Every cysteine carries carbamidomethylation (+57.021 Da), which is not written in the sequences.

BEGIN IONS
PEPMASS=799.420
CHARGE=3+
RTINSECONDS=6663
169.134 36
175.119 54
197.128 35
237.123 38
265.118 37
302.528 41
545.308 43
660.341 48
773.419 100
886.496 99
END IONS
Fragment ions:
| m/z | ion |
|---|---|
| 169.134 | int(PV-CO) |
| 175.119 | y(1) |
| 197.128 | int(PV) |
| 545.308 | y(4) |
| 660.341 | y(5) |
| 773.419 | y(6) |
| 886.496 | y(7) |
Shortlist:
* ADPVGFVEQAPNATLLIDELQR - possible
Precursor neutral mass: 2395.238 Da

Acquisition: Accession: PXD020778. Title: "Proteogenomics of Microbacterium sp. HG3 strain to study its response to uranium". The biological material was derived from Microbacterium sp. Sample conditions: strain: HG3. The sample was digested using trypsin. Acquisition was done on Q Exactive HF.